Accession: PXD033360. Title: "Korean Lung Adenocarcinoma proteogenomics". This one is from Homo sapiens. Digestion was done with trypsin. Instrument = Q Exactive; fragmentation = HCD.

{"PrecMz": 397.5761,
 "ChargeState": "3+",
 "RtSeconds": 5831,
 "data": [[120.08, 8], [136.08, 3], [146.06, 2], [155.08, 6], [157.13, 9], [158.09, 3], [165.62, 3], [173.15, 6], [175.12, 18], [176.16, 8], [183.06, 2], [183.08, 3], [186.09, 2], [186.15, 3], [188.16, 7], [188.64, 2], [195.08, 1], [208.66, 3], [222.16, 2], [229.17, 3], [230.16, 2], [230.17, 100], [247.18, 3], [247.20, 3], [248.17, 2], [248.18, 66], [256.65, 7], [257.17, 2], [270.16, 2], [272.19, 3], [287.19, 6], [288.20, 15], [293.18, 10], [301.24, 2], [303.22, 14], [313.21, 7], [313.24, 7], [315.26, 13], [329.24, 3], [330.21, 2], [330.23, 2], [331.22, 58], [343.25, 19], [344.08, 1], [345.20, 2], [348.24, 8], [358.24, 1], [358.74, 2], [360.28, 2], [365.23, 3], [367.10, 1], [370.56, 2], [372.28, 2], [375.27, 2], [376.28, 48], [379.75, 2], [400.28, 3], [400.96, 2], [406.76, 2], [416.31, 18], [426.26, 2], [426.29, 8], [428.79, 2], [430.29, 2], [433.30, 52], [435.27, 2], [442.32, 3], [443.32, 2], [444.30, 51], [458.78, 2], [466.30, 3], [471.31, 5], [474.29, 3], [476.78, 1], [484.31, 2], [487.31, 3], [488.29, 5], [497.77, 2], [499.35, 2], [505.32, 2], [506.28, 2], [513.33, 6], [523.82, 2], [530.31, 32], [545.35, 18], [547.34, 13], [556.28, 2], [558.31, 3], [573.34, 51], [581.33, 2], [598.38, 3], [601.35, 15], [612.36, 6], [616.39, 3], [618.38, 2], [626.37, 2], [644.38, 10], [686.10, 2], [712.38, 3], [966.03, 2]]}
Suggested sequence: [TMT6plex]-TIEANGK[TMT6plex] (confidence 98%)
Calculated monoisotopic mass: 1189.7072 Da; Mass error: -0.6 ppm; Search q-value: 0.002; Organism: Homo sapiens; Neutral mass: 1189.706 Da; Stretches of unproven order: none
Peak identities: 376.28: y1, 188.64: y1(2+), 433.30: y2, 547.34: y3, 618.38: y4, 331.22: b1, 444.30: b2, 573.34: b3, 644.38: b4, 530.31: y3-NH3, 601.35: y4-NH3, 426.29: b2-H2O, 626.37: b4-H2O, 303.22: a1, 416.31: a2, 545.35: a3, 616.39: a4, 158.09: internal AN-CO, 186.09: internal AN, 230.17: tag ion